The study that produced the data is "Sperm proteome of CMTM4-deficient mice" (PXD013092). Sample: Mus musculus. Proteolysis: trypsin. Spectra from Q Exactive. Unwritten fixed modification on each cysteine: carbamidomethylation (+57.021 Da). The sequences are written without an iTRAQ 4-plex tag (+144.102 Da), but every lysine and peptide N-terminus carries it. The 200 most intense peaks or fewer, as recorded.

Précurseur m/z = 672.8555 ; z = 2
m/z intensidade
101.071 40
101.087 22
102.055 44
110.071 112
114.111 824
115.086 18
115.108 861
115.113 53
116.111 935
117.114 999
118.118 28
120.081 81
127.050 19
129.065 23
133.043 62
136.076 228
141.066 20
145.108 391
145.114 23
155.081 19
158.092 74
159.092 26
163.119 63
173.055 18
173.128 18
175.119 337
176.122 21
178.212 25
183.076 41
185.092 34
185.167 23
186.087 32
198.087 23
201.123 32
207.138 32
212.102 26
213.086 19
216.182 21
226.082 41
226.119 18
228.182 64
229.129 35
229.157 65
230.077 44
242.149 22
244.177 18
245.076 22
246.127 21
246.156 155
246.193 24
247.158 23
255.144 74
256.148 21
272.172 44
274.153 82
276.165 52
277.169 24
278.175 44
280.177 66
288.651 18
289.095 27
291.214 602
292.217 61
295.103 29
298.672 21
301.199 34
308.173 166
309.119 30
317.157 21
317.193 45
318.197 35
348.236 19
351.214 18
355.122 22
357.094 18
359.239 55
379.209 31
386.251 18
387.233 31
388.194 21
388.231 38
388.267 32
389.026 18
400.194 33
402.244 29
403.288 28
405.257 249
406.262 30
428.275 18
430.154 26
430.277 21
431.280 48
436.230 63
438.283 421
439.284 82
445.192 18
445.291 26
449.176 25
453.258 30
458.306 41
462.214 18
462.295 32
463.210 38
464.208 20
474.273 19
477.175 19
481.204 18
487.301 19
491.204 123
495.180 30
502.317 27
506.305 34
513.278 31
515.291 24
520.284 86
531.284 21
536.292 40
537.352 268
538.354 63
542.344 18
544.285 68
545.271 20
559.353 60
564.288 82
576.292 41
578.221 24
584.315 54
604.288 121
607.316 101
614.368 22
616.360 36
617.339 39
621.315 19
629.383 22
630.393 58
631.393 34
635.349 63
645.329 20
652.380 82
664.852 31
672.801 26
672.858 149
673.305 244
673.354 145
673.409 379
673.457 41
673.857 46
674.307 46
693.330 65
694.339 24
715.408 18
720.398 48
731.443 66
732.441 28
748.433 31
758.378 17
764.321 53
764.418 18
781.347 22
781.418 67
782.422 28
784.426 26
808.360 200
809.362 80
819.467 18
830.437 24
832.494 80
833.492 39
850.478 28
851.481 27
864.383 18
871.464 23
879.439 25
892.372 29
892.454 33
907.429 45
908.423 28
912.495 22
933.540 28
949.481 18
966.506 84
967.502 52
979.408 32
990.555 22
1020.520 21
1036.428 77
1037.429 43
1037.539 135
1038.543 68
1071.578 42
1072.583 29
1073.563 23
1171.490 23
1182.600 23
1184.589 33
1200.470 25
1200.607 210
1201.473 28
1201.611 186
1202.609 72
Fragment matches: 291.214 = y1, 438.283 = y2, 537.352 = y3, 652.380 = y4, 781.418 = y5, 966.506 = y7, 1037.539 = y8, 308.173 = b1, 379.209 = b2, 436.230 = b3, 564.288 = b4, 693.330 = b5, 808.360 = b6, 907.429 = b7, 635.349 = y4-17, 892.454 = y6-17, 949.481 = y7-17, 1020.520 = y8-17, 280.177 = a1, 351.214 = a2, 536.292 = a4, 879.439 = a7, 672.858 = precursor(2+), 430.154 = GQED internal, 101.071 = imm(Q), 102.055 = imm(E), 120.081 = imm(F), 136.076 = imm(Y), 145.108 = whole tag, 114.111 = reporter, 115.108 = reporter, 115.113 = reporter, 116.111 = reporter, 117.114 = reporter, 118.118 = reporter 13C, 292.217 = y1 13C, 439.284 = y2 13C, 538.354 = y3 13C, 673.354 = precursor(2+) 13C, 673.857 = precursor(2+) 13C2, 694.339 = b5 13C, 782.422 = y5 13C, 809.362 = b6 13C, 967.502 = y7 13C, 1038.543 = y8 13C
Assignment: YAGQEDVFK, firm, 99%
Elemental formula: C56[13C]6H93N13[15N]2O18
Calculated monoisotopic mass: 1343.6965 Da
Observed mass: 1343.696 Da
Residues whose order the peaks leave open: none